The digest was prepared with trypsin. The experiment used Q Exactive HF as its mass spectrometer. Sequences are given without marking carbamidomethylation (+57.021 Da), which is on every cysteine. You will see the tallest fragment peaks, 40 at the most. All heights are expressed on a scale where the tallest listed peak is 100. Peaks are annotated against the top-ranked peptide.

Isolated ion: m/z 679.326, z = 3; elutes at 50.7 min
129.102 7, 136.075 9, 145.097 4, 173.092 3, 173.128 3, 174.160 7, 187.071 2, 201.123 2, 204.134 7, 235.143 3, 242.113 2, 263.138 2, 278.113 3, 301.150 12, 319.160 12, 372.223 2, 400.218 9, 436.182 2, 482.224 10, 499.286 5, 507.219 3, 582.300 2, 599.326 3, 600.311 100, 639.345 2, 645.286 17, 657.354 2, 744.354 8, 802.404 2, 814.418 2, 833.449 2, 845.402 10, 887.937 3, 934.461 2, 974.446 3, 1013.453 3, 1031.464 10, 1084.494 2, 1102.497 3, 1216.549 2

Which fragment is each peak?
129.10 = y1-H2O+, 136.08 = Y immonium, 145.10 = a2+, 173.09 = b2+, 173.13 = int TV-CO, 187.07 = int GE, 201.12 = int TV, 204.13 = y2+, 235.14 = int VY-CO, 263.14 = int VY, 278.11 = int YN, 301.15 = b3+, 319.16 = y3+, 372.22 = a4+, 400.22 = b4+, 436.18 = int GTYN, 482.22 = y4+, 499.29 = b5+, 639.35 = b7-H2O+, 645.29 = y5+, 657.35 = b7+, 744.35 = y6+, 802.40 = b8-H2O+, 845.40 = y7+, 934.46 = b9+, 974.45 = y8+, 1013.45 = y9-H2O+, 1031.46 = y9+, 1084.49 = y10-H2O+, 1102.50 = y10+, 1216.55 = y11+

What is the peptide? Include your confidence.
TAQVVGTYNAGETVYYN[Deamidated]GK
P(correct): 0.99

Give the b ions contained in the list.
b2, b3, b4, b5, b7 and b9.

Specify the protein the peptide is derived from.
Cell wall hydrolase (NAB2_3456, A0AAW3RB42, Lactiplantibacillus plantarum), residues 511 to 529; the same sequence is also encoded elsewhere (other genes: 3).

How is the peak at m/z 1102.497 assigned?
m/z 1102.497, ion y10+, the last 10 residues (AGETVYYNGK), charge 1+.